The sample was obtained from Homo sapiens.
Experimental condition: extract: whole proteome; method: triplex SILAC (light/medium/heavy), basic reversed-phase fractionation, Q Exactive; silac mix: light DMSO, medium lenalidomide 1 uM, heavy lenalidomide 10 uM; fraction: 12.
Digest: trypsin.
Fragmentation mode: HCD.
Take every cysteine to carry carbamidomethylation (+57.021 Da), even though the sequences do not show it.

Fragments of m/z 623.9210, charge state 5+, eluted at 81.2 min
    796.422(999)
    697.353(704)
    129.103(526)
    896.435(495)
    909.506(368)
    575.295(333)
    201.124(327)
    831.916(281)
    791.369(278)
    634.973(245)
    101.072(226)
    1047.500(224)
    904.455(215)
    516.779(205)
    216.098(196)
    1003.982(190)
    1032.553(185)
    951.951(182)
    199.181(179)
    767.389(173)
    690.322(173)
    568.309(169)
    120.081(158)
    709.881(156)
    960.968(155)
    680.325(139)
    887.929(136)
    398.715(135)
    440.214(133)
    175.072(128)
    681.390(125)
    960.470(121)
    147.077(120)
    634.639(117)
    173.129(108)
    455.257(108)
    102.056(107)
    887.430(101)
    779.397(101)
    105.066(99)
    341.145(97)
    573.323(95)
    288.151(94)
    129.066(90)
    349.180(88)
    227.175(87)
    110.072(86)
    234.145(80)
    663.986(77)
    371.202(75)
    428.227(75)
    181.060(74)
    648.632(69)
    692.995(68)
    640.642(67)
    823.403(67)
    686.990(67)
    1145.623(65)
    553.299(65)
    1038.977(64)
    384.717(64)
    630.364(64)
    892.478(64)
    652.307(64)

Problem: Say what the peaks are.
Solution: {"y2 +SK": 234.145, "y3 +H": 371.202, "y4 +G": 428.227, "y5 +F": 575.295, "y5(2+)": 288.151, "y6 +D": 690.322, "y7 +T": 791.369, "y8 +I": 904.455, "y9 +K": 1032.553, "y9(2+)": 516.779, "y10(2+) +I": 573.323, "y12(2+) +CL": 709.881, "y13(2+) +D": 767.389, "y14(2+) +E": 831.916, "y15(2+) +E": 896.435, "y16(2+) +Q": 960.470, "y16(3+)": 640.642, "y17(2+) +S": 1003.982, "y18(2+) +S": 1047.500, "b6": 697.353, "b6(2+)": 349.180, "b7 +V": 796.422, "b7(2+)": 398.715, "b8 +L": 909.506, "b8(2+)": 455.257, "y1-H2O": 129.103, "y8-NH3": 887.430, "y14-NH3(2+)": 823.403, "y15-NH3(2+)": 887.929, "y16-NH3(2+)": 951.951, "y18-NH3(2+)": 1038.977, "b6-NH3": 680.325, "b7-NH3": 779.397, "b8-NH3": 892.478, "a2": 201.124, "int(SS-CO)": 147.077, "int(SS)": 175.072, "int(LL-CO)": 199.181, "int(SQ)": 216.098, "int(LL)": 227.175, "int(PEN)": 341.145, "int(PENV)": 440.214, "int(PENVL)": 553.299, "imm. Q": 101.072, "imm. E": 102.056, "imm. H": 110.072, "imm. F": 120.081, "y16(2+) 13C": 960.968}

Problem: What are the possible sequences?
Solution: DLKPENVLLSSQEEDCLIKITDFGHSK, secure, 99%

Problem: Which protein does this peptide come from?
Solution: Serine/threonine-protein kinase Chk2 (CHEK2, O96017), residues 347 to 373.